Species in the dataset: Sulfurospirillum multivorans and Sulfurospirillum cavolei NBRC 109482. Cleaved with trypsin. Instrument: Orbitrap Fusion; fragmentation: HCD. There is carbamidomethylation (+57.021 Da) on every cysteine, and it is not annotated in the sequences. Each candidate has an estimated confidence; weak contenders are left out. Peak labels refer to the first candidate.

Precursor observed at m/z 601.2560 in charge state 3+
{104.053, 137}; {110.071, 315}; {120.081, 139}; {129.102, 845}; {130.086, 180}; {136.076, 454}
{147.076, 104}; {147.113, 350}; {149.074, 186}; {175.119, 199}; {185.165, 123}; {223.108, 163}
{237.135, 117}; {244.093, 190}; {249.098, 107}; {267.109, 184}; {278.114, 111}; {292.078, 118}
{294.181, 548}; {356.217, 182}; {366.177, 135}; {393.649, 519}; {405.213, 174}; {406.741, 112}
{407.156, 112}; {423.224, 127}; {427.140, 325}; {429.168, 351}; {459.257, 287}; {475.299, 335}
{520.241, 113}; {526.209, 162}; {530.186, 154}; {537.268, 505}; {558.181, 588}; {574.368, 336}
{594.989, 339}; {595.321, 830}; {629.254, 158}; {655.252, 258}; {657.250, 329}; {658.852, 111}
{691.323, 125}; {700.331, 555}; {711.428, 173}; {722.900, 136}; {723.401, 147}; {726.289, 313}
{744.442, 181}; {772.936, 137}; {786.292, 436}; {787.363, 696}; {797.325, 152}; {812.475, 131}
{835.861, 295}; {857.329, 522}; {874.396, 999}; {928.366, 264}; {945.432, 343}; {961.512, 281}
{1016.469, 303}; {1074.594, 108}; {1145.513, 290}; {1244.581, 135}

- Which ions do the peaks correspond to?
  104.053 is immonium M; 110.071 is immonium H; 120.081 is immonium F; 129.102 is y1-H2O; 130.086 is y1-NH3; 136.076 is immonium Y; 147.113 is y1; 237.135 is HV internal; 244.093 is NE internal; 249.098 is EH-H2O internal; 267.109 is EH internal; 278.114 is YN internal; 292.078 is b2; 294.181 is y2; 366.177 is EHV internal; 393.649 is b6(2+); 405.213 is y3-H2O; 407.156 is YNE internal; 423.224 is y3; 427.140 is CEH internal; 429.168 is b7(2+); 520.241 is y4-NH3; 526.209 is CEHV internal; 530.186 is a4; 537.268 is y4; 558.181 is b4; 629.254 is a5; 657.250 is b5; 691.323 is y12(2+); 700.331 is y5; 786.292 is b6; 787.363 is y6; 835.861 is y14(2+); 857.329 is b7; 874.396 is y7; 928.366 is b8; 945.432 is y8; 1016.469 is y9; 1145.513 is y10; 1244.581 is y11

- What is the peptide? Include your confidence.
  {"MCEHVEAASSYNEFK": "99%"}

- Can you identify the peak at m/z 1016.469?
  At m/z 1016.469: y9, corresponding to the last 9 residues (AASSYNEFK), charge 1+.